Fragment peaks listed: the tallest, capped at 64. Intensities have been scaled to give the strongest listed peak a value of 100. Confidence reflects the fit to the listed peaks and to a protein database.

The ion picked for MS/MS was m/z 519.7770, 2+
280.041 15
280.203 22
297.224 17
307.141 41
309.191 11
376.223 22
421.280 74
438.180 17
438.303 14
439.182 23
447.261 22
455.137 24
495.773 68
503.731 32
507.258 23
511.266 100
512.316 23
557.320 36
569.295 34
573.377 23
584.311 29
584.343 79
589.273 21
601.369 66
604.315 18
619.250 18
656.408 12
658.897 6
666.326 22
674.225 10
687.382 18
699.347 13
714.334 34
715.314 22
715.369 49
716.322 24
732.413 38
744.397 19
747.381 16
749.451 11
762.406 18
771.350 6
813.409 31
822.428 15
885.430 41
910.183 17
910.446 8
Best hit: [Delta:H(2)C(2)]-KAVLYMC[Carbamidomethyl]K (prob. 25%)
Observed mass: 1037.539 Da
Annotated peaks:
280.041 15 ?
280.203 22 ?
297.224 17 a3
307.141 41 y2
309.191 11 ?
376.223 22 internal VLY
421.280 74 b4-NH3
438.180 17 y3
438.303 14 b4
439.182 23 ?
447.261 22 internal AVLY
455.137 24 internal YMC[Carbamidomethyl]
495.773 68 ?
503.731 32 ?
507.258 23 internal VLYM
511.266 100 p-NH3²⁺
512.316 23 ?
557.320 36 ?
569.295 34 ?
573.377 23 a5
584.311 29 ?
584.343 79 b5-NH3
589.273 21 ?
601.369 66 b5
604.315 18 ?
619.250 18 ?
656.408 12 ?
658.897 6 ?
666.326 22 ?
674.225 10 ?
687.382 18 ?
699.347 13 ?
714.334 34 y5
715.314 22 ?
715.369 49 ?
716.322 24 ?
732.413 38 b6
744.397 19 ?
747.381 16 ?
749.451 11 ?
762.406 18 ?
771.350 6 ?
813.409 31 y6
822.428 15 ?
885.430 41 ?
910.183 17 ?
910.446 8 ?

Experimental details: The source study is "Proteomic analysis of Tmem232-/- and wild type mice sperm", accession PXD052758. The sample was taken from Mus musculus. Recorded for this sample: material: sperm from caudal epididymis; time: 8 weeks old; multiplexed genotypes: Tmem232 knockout and wild type. The sample was digested using trypsin. MS instrument: timsTOF Pro. Fragment peaks have been charge-reduced to 1+ wherever their charge could be determined.